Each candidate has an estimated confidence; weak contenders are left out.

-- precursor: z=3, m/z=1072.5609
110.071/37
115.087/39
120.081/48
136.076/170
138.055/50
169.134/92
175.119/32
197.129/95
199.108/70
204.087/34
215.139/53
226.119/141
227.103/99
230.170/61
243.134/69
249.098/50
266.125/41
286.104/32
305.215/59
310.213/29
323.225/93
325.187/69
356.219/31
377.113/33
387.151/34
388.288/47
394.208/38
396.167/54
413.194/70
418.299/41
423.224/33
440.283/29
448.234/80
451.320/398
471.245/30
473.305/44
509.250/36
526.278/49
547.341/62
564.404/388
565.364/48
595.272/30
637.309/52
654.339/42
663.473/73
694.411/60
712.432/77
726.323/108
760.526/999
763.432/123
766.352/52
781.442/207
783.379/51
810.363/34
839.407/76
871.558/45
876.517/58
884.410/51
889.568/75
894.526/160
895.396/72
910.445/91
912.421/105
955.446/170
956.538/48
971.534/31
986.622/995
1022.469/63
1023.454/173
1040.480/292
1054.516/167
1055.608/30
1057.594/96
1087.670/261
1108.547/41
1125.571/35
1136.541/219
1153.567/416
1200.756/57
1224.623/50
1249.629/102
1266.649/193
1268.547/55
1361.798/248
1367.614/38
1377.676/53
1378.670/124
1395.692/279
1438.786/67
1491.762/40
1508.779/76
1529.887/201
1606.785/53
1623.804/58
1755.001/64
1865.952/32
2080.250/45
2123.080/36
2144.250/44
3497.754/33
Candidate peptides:
1. QHFIQEEQILEIDC[Carbamidomethyl]TMLTPEPVLK[TMTpro]	99%
Modifications: carbamidomethylation on C14 and a TMTpro tag on K24; Calculated mass: 3214.6579 Da; Mass error: +0.9 ppm; Share of listed intensity explained: 65%; Bond coverage: 20 of 23; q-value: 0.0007; Protein: Glycine--tRNA ligase (Gars1, Q5I0G4); Location: 156-179; Protein's organism: Rattus norvegicus; Neutral mass: 3214.661 Da
Ion assignments: 451.320: y1+; 564.404: y2+; 663.473: y3+; 760.526: y4+; 889.568: y5+; 986.622: y6+; 1087.670: y7+; 1200.756: y8+; 266.125: b2+; 413.194: b3+; 526.278: b4+; 654.339: b5+; 783.379: b6+; 912.421: b7+; 1040.480: b8+; 1153.567: b9+; 1266.649: b10+; 1395.692: b11+; 1508.779: b12+; 1623.804: b13+; 871.558: y5-H2O+; 249.098: b2-NH3+; 396.167: b3-NH3+; 509.250: b4-NH3+; 637.309: b5-NH3+; 766.352: b6-NH3+; 895.396: b7-NH3+; 1022.469: b8-H2O+; 1023.454: b8-NH3+; 1136.541: b9-NH3+; 1249.629: b10-NH3+; 1377.676: b11-H2O+; 1378.670: b11-NH3+; 1491.762: b12-NH3+; 1606.785: b13-NH3+; 1125.571: a9+; 169.134: int. PV-CO; 197.129: int. PV; 199.108: int. TP; 215.139: int. LT; 227.103: int. PE; 243.134: int. LE; 310.213: int. PVL; 356.219: int. ILE; 377.113: int. DC[Carbamidomethyl]T; 387.151: int. QEE; 423.224: int. PEPV; 471.245: int. LEID; 110.071: Imm-H; 120.081: Imm-F; 305.215: intact tag

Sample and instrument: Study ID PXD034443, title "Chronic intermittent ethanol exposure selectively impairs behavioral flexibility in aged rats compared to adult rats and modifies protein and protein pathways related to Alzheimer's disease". Organism(s): Rattus norvegicus. The digesting enzyme was trypsin. The spectra were recorded on Q Exactive HF.